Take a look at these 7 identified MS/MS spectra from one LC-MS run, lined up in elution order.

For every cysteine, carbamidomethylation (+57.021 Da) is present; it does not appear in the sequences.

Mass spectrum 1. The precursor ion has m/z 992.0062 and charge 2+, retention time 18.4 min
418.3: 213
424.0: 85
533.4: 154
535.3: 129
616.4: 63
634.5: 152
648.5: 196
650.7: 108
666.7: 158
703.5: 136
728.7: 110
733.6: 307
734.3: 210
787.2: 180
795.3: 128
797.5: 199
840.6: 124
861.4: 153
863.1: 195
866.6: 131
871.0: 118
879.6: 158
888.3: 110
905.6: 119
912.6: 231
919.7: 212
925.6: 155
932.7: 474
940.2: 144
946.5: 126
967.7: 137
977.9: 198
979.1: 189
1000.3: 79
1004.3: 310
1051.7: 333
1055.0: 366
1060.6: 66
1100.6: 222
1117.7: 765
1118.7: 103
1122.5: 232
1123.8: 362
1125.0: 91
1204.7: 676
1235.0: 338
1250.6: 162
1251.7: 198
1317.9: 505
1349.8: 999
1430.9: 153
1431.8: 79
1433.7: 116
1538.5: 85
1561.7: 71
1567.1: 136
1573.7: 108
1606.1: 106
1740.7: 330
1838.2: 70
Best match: EIFYILSGQAQVTDN[Deamidated]GVK
Reliability: 0.90
Bonds covered: 13 of 17
Ions assigned:
418.3,y4
533.4,y5
535.3,b4-H2O
616.4,y6-H2O
634.5,y6
648.5,b5-H2O
650.7,y13-H2O++
666.7,b5
733.6,y7
797.5,y15++
861.4,y8
866.6,b7
871.0,y16++
905.6,b8-H2O
932.7,y9
1051.7,b9
1060.6,y10
1100.6,y11-NH3
1117.7,y11
1118.7,y11 iso1
1122.5,b10
1204.7,y12
1250.6,b11
1317.9,y13
1349.8,b12
1430.9,y14
1431.8,y14 iso1
1433.7,b13-NH3
1740.7,y16

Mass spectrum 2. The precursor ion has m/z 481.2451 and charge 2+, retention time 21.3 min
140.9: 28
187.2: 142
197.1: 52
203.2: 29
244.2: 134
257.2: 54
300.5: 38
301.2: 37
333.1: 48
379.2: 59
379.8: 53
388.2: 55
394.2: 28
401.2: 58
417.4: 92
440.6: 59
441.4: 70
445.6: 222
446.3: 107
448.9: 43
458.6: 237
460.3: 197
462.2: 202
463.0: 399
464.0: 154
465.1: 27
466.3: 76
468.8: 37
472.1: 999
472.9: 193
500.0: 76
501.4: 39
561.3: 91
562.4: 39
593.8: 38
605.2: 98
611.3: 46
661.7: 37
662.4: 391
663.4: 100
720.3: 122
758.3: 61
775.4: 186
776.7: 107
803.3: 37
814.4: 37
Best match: GELTVEQ[Deamidated]GK
Reliability: 0.98
Bonds covered: 6 of 8
Ions assigned:
187.2,b2 or y2-NH3
333.1,y3
388.2,y7++
401.2,b4
462.2,y4
472.1,prec-H2O++
561.3,y5
562.4,y5 iso1
611.3,b6-H2O
662.4,y6
663.4,y6 iso1
758.3,b7
775.4,y7

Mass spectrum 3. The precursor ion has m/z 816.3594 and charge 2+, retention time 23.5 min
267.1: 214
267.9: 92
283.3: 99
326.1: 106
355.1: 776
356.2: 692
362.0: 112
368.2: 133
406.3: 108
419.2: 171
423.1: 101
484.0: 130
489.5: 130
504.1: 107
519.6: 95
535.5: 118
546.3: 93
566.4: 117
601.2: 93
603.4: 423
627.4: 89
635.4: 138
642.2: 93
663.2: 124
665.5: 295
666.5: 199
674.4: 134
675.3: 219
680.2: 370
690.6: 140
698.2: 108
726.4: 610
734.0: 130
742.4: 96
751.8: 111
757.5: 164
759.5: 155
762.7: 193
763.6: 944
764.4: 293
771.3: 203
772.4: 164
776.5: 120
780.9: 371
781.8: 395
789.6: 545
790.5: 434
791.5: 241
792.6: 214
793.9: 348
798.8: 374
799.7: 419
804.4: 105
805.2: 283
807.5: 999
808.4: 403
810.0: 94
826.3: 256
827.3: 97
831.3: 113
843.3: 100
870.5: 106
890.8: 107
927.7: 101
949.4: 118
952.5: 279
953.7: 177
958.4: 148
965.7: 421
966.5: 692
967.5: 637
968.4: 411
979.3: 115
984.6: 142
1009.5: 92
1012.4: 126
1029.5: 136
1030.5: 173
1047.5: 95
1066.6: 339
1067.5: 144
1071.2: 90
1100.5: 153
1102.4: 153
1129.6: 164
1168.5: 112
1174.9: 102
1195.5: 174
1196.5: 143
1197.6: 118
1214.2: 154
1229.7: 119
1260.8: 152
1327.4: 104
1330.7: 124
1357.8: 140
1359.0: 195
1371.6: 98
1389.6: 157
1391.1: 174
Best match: NCYQNYN[Deamidated]AAINASK
Reliability: 0.98
Bonds covered: 9 of 13
Ions assigned:
419.2,y4
566.4,b4
603.4,y6
663.2,b5-NH3
674.4,y7
680.2,b5
759.5,y13++
789.6,y8
807.5,prec-H2O++
826.3,b6-NH3
827.3,b6-NH3 iso1
843.3,b6
952.5,y9
953.7,y9 iso1
958.4,b7
1012.4,b8-NH3
1029.5,b8
1066.6,y10
1067.5,y10 iso1
1100.5,b9
1195.5,b10-H2O
1196.5,b10-H2O iso1
1357.8,y12

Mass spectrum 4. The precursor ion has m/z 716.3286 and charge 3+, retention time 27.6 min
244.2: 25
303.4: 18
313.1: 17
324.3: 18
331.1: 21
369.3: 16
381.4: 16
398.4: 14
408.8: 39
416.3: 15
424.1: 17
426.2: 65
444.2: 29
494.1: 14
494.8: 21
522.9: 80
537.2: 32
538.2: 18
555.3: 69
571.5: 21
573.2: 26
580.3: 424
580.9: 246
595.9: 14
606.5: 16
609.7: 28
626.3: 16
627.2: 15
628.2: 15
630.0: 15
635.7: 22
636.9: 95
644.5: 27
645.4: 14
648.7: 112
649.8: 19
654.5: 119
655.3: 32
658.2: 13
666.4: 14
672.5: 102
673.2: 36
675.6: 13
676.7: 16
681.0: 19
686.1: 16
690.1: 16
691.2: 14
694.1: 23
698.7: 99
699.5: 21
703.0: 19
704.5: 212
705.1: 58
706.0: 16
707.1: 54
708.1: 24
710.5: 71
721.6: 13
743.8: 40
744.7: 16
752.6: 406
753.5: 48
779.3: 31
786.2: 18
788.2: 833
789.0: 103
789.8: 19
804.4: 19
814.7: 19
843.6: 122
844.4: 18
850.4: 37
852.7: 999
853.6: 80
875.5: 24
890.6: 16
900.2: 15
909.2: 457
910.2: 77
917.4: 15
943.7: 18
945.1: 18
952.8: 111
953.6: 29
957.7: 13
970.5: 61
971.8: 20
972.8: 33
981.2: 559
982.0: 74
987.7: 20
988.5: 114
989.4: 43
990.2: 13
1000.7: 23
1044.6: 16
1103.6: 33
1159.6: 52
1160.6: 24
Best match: GEGSLEACALN[Deamidated]GHEAAFGVEK
Reliability: 0.99
Bonds covered: 11 of 20
Ions assigned:
244.2,b3
331.1,b4
444.2,b5
522.9,y10++
573.2,b6
580.3,y11++
636.9,y12++
644.5,b7
645.4,b7 iso1
654.5,y19+++
672.5,y13++
704.5,y7-NH3 or b14-H2O++
752.6,y14++
788.2,y15++
843.6,y16-H2O++
850.4,y8
852.7,y16++
875.5,b9
909.2,y17++
952.8,y18++
981.2,y19++
988.5,b10
989.4,b10 iso1
1103.6,b11
1159.6,y11

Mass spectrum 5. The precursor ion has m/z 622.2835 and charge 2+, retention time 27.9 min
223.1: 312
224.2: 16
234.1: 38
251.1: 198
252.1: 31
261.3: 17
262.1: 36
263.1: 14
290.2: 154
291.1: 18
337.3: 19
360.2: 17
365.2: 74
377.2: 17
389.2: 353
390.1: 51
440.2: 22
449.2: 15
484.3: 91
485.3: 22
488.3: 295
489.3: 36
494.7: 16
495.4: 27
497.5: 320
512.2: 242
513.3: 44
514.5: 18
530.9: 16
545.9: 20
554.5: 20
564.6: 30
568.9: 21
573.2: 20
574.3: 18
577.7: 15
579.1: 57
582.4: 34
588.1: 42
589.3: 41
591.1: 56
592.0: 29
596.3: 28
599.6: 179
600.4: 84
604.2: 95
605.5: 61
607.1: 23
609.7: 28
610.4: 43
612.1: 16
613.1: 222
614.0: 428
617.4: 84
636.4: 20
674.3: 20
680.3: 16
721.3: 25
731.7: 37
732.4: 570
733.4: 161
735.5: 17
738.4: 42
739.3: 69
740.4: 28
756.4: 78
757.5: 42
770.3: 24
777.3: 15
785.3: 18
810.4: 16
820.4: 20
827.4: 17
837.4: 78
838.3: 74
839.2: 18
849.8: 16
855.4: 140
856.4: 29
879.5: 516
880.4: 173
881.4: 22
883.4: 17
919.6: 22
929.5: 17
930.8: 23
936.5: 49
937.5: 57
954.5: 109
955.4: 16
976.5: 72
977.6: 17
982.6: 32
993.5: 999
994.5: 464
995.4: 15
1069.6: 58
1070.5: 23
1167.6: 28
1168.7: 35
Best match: SYNFDEVVN[Deamidated]R
Reliability: 0.99
Bonds covered: 8 of 9
Ions assigned:
223.1,a2
251.1,b2
290.2,y2
365.2,b3
389.2,y3
390.1,y3 iso1
440.2,y7++
484.3,a4
488.3,y4
489.3,y4 iso1
497.5,y8++
512.2,b4
513.3,b4 iso1
613.1,prec-H2O++
617.4,y5
732.4,y6
733.4,y6 iso1
738.4,b6-H2O
739.3,b6-NH3
740.4,b6-NH3 iso1
756.4,b6
757.5,b6 iso1
837.4,b7-H2O
855.4,b7
856.4,b7 iso1
879.5,y7
880.4,y7 iso1
936.5,b8-H2O
937.5,b8-NH3
954.5,b8
955.4,b8 iso1
976.5,y8-NH3
977.6,y8-NH3 iso1
993.5,y8
994.5,y8 iso1
1069.6,b9
1070.5,b9 iso1

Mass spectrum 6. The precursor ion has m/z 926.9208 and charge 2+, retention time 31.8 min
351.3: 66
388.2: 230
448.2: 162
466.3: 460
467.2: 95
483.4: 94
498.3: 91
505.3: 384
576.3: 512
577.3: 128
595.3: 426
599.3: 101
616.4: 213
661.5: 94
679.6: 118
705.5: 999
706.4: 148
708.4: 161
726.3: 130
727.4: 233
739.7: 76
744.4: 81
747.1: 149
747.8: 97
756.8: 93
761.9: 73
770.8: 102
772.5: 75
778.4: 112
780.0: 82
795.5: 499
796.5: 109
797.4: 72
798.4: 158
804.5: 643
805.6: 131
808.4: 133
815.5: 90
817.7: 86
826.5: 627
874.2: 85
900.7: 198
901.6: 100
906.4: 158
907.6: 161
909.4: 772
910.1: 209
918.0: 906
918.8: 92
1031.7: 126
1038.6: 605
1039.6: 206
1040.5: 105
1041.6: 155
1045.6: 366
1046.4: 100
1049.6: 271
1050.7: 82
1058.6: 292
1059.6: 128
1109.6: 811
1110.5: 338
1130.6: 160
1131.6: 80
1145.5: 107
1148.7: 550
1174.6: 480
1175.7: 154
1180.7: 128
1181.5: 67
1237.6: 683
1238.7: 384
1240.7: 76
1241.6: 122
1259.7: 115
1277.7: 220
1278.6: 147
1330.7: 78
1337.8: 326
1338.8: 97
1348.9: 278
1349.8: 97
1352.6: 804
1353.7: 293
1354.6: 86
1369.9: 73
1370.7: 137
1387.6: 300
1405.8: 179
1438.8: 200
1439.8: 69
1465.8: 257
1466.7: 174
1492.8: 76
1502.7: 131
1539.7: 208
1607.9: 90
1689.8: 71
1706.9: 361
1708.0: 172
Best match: NSWLDGAANESLEN[Deamidated]GFK
Reliability: 0.98
Bonds covered: 13 of 16
Ions assigned:
351.3,y3
388.2,b3
448.2,y4-H2O
466.3,y4
467.2,y4 iso1
595.3,y5
599.3,b5-NH3
616.4,b5
708.4,y6
726.3,b7-H2O
727.4,b7-NH3
744.4,b7
778.4,y7-NH3
795.5,y7
796.5,y7 iso1
798.4,b8-NH3
815.5,b8
826.5,y15++
918.0,prec-H2O++
1038.6,y9
1039.6,y9 iso1
1058.6,b10
1059.6,b10 iso1
1109.6,y10
1110.5,y10 iso1
1145.5,b11
1180.7,y11
1237.6,y12
1238.7,y12 iso1
1240.7,b12-H2O
1241.6,b12-NH3
1352.6,y13
1353.7,y13 iso1
1370.7,b13-NH3
1387.6,b13
1465.8,y14
1466.7,y14 iso1
1502.7,b14
1689.8,b16-NH3
1706.9,b16
1708.0,b16 iso1

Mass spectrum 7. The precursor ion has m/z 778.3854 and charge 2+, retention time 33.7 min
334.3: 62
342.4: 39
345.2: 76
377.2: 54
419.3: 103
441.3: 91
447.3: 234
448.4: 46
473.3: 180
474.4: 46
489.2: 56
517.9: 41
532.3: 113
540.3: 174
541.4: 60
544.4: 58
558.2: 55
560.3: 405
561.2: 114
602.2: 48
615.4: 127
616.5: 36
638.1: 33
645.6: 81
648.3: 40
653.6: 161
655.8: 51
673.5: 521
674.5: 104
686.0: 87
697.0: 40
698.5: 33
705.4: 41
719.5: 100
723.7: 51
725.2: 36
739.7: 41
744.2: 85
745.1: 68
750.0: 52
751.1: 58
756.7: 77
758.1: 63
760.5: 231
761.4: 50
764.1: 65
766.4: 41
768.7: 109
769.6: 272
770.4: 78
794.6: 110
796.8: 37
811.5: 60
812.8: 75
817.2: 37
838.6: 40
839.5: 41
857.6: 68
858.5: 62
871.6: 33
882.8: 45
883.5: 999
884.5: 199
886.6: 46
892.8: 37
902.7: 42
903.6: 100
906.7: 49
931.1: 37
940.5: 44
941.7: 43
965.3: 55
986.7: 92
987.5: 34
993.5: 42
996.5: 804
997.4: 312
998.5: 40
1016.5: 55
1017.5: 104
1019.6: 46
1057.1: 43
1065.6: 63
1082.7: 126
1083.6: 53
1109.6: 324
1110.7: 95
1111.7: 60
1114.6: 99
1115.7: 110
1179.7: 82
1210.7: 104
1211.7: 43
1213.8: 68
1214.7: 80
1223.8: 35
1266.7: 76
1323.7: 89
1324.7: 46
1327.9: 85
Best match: ADFIILN[Deamidated]DIYSDR
Reliability: 0.90
Bonds covered: 8 of 12
Ions assigned:
334.3,b3
377.2,y3
419.3,a4
447.3,b4
448.4,b4 iso1
532.3,a5
540.3,y4
541.4,y4 iso1
560.3,b5
561.2,b5 iso1
653.6,y5
673.5,b6
674.5,b6 iso1
760.5,a7
769.6,prec-H2O++
883.5,y7
884.5,y7 iso1
886.6,b8-NH3
903.6,b8
996.5,y8
997.4,y8 iso1
1016.5,b9
1109.6,y9
1110.7,y9 iso1
1179.7,b10
1266.7,b11

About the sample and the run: The sample was taken from Eubacterium limosum. Sample details: strain: ATCC 8486; genome: CP019962.1; material: cells; treatment: gamma-butyrobetaine as growth substrate; dose: 50 mM; medium: defined anaerobic low salt medium. Enzymatic digestion was performed using trypsin. The mass spectrometer was Orbitrap Fusion. Fragment tolerance: 0.5 m/z.